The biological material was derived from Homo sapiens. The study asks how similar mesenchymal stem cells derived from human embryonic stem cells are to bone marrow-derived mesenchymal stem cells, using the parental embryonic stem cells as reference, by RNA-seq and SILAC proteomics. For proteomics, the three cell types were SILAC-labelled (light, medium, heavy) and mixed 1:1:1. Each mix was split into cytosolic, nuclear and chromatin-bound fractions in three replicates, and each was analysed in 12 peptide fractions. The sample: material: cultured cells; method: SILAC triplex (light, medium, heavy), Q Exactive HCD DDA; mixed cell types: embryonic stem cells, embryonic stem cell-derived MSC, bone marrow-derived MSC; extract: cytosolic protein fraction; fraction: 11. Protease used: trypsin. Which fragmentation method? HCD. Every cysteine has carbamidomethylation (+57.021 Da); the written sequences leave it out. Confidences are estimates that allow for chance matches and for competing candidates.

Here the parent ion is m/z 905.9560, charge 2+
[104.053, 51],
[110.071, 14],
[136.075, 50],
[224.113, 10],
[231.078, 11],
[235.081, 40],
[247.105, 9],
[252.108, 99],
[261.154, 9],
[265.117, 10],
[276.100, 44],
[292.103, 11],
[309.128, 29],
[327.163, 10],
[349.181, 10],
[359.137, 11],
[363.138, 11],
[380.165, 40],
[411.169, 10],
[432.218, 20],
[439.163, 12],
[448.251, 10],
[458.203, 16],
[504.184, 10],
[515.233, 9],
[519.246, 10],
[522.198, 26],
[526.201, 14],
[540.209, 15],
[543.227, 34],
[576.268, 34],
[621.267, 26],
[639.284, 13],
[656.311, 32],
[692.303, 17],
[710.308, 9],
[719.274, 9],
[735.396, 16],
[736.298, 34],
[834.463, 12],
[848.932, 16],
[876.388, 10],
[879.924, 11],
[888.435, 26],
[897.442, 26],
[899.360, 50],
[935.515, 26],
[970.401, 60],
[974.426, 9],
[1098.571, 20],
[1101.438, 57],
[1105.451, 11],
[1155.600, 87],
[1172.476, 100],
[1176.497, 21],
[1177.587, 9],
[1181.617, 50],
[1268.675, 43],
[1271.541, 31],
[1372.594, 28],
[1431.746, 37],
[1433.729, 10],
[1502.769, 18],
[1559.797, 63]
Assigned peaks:
  349.181 y3+
  448.251 y4+
  735.396 y7+
  834.463 y8+
  935.515 y9+
  1098.571 y10+
  1155.600 y11+
  1268.675 y12+
  1431.746 y13+
  1502.769 y14+
  1559.797 y15+
  848.932 y16++
  252.108 b2+
  309.128 b3+
  380.165 b4+
  543.227 b5+
  656.311 b6+
  876.388 b8+
  235.081 b2-NH3+
  292.103 b3-NH3+
  363.138 b4-NH3+
  526.201 b5-NH3+
  639.284 b6-NH3+
  224.113 a2+
  515.233 a5+
  897.442 precursor-NH3++
  247.105 internal YT-H2O
  265.117 internal YT
  110.071 imm(H)
  136.075 imm(Y)
Sequence: NHGAYLGYTVTSVVSSR
ID confidence: confident
Calculated mass: 1809.9010 Da; Bond coverage: 12 of 16; Source protein: Integrin alpha-11 (ITGA11, Q9UKX5); Location: 420-436
Looks chimeric with: SGMYTVAMAYCGSGNNK [z=2] - y2+ 261.154, b3+ 276.100, y4+ 432.218, b4+ 439.163, y5+ 519.246, b5+ 540.209, y6+ 576.268, y7+ 736.298, y8+ 899.360, y9+ 970.401, y10+ 1101.438, y11+ 1172.476, y12+ 1271.541, y13+ 1372.594